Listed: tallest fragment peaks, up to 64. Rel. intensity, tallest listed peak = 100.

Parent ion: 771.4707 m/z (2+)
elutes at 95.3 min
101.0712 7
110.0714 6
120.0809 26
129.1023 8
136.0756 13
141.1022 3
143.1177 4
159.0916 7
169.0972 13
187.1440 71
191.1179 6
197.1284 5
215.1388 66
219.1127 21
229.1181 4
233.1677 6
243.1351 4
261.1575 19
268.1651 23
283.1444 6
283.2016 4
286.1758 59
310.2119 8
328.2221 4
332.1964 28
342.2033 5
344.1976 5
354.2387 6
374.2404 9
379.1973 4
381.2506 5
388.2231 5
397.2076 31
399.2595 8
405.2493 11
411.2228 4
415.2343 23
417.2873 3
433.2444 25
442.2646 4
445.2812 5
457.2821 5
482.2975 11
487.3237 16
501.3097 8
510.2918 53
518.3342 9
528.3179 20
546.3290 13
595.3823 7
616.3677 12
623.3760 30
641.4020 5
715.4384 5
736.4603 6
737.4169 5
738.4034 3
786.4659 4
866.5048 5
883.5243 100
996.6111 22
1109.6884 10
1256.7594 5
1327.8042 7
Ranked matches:
  TLAFLIPAVELINK 0.99
Modified residues: none
Elemental formula: C74H124N16O19
Monoisotopic mass: 1540.9229 Da
Source protein: Probable ATP-dependent RNA helicase pitchoune (pit, Q9VD51)
Order taken from the database: T1-L2, N13-K14
Assigned peaks:
m/z 120.0809: immonium F
m/z 129.1023: y1-H2O
m/z 141.1022: int PA-CO
m/z 169.0972: int PA
m/z 187.1440: a2
m/z 191.1179: int AF-CO
m/z 197.1284: b2-H2O
m/z 215.1388: b2
m/z 219.1127: int AF
m/z 229.1181: int VE
m/z 243.1351: int EL
m/z 261.1575: y2
m/z 268.1651: b3-H2O
m/z 286.1758: b3
m/z 332.1964: int LAF
m/z 342.2033: int VEL
m/z 374.2404: y3
m/z 381.2506: int IPAV
m/z 397.2076: int PAVE
m/z 405.2493: a4
m/z 415.2343: b4-H2O
m/z 433.2444: b4
m/z 442.2646: y8++
m/z 445.2812: int LAFL
m/z 487.3237: y4
m/z 510.2918: int PAVEL
m/z 518.3342: a5
m/z 528.3179: b5-H2O
m/z 546.3290: b5
m/z 616.3677: y5
m/z 623.3760: int PAVELI
m/z 641.4020: b6-H2O
m/z 715.4384: y6
m/z 786.4659: y7
m/z 866.5048: y8-NH3
m/z 883.5243: y8
m/z 996.6111: y9
m/z 1109.6884: y10
m/z 1256.7594: y11
m/z 1327.8042: y12

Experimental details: Organism: Drosophila melanogaster. Digested with trypsin. The instrument in this experiment was Q Exactive; ions were fragmented by HCD.